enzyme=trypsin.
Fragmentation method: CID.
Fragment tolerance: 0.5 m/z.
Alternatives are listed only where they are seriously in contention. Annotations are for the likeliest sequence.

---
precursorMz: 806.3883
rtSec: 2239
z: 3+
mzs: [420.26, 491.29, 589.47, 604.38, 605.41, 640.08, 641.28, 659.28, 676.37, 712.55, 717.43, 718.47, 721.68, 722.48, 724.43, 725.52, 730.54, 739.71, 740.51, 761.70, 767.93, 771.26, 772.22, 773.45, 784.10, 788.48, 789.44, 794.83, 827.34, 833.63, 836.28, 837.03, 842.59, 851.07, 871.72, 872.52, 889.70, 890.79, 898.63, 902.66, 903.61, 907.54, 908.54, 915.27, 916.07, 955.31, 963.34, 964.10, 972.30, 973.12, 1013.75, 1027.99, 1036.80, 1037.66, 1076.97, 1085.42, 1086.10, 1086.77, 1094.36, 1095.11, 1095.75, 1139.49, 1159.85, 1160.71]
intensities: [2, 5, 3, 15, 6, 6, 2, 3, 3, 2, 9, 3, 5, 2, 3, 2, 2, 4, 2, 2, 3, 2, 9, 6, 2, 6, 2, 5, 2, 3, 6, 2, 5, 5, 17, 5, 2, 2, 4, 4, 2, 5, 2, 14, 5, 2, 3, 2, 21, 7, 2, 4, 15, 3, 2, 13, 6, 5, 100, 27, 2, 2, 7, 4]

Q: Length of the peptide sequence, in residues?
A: A total of 22 residues.

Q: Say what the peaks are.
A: 420.26: y4 | 491.29: y5 | 604.38: y6 | 605.41: y6 iso1 | 640.08: y12^2 | 659.28: b6-NH3 | 676.37: b6 | 717.43: y7 | 718.47: y7 iso1 | 772.22: y14^2 | 788.48: y8 | 789.44: y8 iso1 | 851.07: b15^2 | 871.72: y16^2 | 902.66: y9 | 903.61: y9 iso1 | 907.54: b16^2 | 915.27: y17^2 | 972.30: y18^2 | 1036.80: y19^2 | 1085.42: y20-H2O^2 or y20-NH3^2 | 1094.36: y20^2

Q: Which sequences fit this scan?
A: VMDENSAQTYTFKNAIIATGSR (0.99)

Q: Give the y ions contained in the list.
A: y4, y5, y6, y7, y8, y9, y12, y14, y16, y17, y18, y19 and y20.

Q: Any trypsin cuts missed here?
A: Number missed: 1, directly after K13.

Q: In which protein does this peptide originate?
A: Dihydrolipoyl dehydrogenase (pdhD, P21880), residues 129 to 150.